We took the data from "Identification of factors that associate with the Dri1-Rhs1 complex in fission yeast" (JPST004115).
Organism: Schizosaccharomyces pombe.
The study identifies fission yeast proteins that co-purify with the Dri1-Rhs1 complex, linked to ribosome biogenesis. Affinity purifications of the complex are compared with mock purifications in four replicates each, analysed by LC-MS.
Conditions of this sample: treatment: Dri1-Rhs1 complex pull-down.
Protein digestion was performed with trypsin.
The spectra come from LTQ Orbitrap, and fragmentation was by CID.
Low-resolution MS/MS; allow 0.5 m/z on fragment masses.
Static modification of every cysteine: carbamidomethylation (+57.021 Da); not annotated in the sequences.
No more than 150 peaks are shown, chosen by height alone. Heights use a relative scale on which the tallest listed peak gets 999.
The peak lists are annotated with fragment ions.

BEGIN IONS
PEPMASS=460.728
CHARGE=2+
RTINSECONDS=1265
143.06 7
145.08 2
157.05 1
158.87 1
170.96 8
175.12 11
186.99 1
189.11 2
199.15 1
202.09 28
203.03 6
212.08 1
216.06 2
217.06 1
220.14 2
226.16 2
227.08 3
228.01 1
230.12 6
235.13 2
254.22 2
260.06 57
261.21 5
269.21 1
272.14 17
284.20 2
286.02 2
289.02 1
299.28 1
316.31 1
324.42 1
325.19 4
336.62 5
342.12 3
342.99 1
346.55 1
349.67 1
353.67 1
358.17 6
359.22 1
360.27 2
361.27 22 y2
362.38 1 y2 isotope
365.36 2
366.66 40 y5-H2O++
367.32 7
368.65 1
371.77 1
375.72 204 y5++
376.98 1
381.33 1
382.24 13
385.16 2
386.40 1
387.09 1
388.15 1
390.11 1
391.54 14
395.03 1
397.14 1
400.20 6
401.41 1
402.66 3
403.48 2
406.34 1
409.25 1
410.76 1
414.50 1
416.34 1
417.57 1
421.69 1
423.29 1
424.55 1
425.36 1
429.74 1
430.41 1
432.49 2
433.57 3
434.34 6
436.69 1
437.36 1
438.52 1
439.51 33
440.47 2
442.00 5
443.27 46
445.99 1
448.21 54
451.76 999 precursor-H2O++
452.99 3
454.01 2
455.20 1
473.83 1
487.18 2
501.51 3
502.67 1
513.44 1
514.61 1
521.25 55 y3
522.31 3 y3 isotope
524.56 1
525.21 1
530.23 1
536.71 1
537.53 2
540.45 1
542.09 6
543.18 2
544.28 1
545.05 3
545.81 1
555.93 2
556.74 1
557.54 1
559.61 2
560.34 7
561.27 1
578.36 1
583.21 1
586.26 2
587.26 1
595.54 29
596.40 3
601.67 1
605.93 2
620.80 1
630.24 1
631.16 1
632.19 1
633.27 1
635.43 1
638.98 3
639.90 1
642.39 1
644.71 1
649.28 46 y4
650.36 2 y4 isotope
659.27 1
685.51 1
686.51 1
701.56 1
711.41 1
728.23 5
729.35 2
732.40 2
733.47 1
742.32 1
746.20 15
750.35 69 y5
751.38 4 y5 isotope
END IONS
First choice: GLTQCWR
ID confidence: secure
Runners-up: -
Modified residues: only the fixed ones | Formula: C39H61N13O11S | Matched intensity: 73% | From protein: RNA-binding protein involved in heterochromatin assembly dri1 (dri1, O13801) | Position in protein: 186-192 | Taxon: Schizosaccharomyces pombe | Measured neutral mass: 919.441 Da | Order not shown by the fragments: G1-L2, W6-R7